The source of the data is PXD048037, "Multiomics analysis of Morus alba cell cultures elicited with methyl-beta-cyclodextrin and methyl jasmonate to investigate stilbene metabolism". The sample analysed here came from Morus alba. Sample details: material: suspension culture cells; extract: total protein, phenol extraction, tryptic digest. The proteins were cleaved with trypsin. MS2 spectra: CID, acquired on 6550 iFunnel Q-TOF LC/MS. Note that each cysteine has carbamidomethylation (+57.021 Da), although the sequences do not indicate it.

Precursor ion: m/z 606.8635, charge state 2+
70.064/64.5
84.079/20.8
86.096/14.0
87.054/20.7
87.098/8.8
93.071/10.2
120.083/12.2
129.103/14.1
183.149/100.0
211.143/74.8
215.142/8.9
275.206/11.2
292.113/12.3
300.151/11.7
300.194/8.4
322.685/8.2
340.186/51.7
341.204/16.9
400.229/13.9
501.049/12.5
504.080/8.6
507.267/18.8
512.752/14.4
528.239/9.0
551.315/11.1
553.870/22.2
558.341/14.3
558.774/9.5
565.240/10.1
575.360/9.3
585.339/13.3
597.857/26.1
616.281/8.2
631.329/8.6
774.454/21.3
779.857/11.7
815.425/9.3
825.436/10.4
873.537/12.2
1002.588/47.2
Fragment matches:
ion	m/z
y2	275.206
y8	873.537
y9	1002.588
y10^2	558.341
b2	211.143
b3	340.186
b8	825.436
y1-H2O	129.103
a2	183.149
parent-H2O^2	597.857
P immonium	70.064
K-NH3 immonium	84.079
L/I immonium	86.096
Proposed sequence: PIEVTVGELKK
Confidence in the match: 99%
Runners-up: none found
Modifications: none
Elemental formula: C55H97N13O17
Theoretical neutral mass: 1211.7125 Da
Mass error: -0.1 ppm
Bonds covered: 5 of 10
Observed mass: 1211.712 Da
Cleavage: one end was not made by the enzyme
Stretches of unproven order: V4-E8